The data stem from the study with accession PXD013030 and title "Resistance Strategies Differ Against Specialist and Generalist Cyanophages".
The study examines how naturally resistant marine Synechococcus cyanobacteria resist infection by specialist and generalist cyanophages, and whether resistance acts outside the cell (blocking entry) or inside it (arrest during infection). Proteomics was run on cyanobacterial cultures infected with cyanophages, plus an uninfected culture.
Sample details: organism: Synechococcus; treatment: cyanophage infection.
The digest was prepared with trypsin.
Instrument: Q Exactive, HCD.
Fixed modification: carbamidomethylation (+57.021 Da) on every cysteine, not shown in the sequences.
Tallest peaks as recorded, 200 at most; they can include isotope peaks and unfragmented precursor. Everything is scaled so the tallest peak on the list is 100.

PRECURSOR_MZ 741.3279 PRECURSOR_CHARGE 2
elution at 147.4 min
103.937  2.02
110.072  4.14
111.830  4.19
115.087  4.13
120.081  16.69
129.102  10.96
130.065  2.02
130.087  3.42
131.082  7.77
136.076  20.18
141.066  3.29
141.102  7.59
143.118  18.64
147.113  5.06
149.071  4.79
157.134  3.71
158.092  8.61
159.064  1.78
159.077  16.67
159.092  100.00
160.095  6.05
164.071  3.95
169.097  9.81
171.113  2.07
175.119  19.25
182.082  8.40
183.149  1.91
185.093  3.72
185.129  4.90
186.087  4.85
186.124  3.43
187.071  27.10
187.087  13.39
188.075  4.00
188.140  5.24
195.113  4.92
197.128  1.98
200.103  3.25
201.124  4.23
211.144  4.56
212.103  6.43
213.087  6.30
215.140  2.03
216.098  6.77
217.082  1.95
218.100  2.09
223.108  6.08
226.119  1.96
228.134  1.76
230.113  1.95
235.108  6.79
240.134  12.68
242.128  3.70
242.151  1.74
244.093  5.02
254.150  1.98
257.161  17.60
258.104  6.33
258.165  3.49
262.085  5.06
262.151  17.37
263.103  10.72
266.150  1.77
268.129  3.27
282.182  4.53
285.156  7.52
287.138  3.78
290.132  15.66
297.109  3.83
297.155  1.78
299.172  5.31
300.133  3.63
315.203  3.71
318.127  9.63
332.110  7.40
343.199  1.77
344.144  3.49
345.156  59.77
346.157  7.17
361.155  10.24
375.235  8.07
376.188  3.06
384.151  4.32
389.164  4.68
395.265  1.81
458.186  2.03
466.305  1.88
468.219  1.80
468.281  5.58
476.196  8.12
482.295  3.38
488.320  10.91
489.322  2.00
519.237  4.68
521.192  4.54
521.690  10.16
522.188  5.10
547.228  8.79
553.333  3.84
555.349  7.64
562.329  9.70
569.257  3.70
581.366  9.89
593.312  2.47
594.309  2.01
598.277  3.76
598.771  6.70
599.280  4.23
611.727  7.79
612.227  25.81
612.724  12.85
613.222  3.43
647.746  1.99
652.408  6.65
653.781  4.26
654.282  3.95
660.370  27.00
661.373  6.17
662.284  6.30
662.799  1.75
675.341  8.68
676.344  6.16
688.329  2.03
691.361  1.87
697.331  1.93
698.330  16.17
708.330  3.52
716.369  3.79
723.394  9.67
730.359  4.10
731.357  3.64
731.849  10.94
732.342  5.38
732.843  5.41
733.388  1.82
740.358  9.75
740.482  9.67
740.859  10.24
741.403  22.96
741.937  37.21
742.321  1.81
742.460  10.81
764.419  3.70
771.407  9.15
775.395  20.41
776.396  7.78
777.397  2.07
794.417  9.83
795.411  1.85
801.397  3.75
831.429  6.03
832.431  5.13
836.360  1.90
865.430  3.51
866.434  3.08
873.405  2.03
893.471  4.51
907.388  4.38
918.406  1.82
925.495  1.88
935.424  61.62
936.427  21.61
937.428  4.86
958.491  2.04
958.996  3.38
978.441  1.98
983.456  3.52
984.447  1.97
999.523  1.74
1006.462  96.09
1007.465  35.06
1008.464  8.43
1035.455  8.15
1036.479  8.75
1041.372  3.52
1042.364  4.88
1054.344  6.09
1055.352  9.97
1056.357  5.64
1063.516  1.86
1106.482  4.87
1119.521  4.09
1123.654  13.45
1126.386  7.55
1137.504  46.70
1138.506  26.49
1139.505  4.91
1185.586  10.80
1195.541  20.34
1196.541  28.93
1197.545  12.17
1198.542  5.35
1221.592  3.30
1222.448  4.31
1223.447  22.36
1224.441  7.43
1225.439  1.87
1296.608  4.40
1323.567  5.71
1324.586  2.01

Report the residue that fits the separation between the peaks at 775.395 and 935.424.
With a residue mass of 160.031, cysteine (C) with carbamidomethylation matches the gap of 160.029.

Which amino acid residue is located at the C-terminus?
R (arginine).

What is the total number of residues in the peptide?
13 residues long.

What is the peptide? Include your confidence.
SAWMACDGDLISR - 0.99

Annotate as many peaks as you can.
159.092 -> imm W, 1006.462 -> y9+, 935.424 -> y8+, 345.156 -> b3+, 1137.504 -> y10+, 1007.465 -> y9+ isotope, 660.370 -> y6+, 1138.506 -> y10+ isotope, 936.427 -> y8+ isotope, 775.395 -> y7+, 175.119 -> y1+, 262.151 -> y2+, 159.077 -> b2+, 290.132 -> internal-WM-CO, 488.320 -> y4+, 318.127 -> internal-WM, 547.228 -> b5+, 158.092 -> y1-NH3+, 1008.464 -> y9+ 2nd isotope, 476.196 -> b4+, 375.235 -> y3+, 776.396 -> y7+ isotope, 131.082 -> a2+, 346.157 -> b3+ isotope, 661.373 -> y6+ isotope, 160.095 -> imm W isotope, 1139.505 -> y10+ 2nd isotope, 937.428 -> y8+ 2nd isotope, 389.164 -> internal-AWM, 519.237 -> a5+, 653.781 -> y11-NH3++, 201.124 -> internal-IS, 654.282 -> y11-NH3++ isotope, 569.257 -> y10++, 141.066 -> b2-H2O+, 777.397 -> y7+ 2nd isotope, 458.186 -> b4-H2O+, 489.322 -> y4+ isotope, 918.406 -> y8-NH3+, 468.219 -> y8++

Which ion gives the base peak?
The peak at m/z 159.092 belongs to imm W, i.e. the immonium ion of tryptophan.

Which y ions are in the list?
y1, y2, y3, y4, y6, y7, y8, y9 and y10.

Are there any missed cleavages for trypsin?
Count: 0.